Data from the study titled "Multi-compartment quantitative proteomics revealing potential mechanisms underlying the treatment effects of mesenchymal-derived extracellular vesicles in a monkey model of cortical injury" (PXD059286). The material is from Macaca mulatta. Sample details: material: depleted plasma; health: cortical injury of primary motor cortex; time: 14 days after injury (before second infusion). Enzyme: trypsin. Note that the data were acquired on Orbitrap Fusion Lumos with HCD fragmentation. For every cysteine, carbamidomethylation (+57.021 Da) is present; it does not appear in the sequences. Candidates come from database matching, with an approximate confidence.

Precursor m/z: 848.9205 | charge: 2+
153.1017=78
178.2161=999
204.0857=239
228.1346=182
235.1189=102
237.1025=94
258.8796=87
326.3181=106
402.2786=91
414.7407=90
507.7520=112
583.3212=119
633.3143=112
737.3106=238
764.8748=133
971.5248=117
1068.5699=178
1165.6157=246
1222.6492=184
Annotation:
mz,ion
633.3143,y6
971.5248,y9 +PQL
1068.5699,y10 +P
1165.6157,y11 +P
583.3212,y11²⁺
1222.6492,y12 +G
228.1346,b2 +VQ
Proposed peptide: VQSCGPPPQLSNGEVK (confidence 90%)
PTMs: only the fixed ones
Precursor error: +0.8 ppm
Observed mass: 1695.826 Da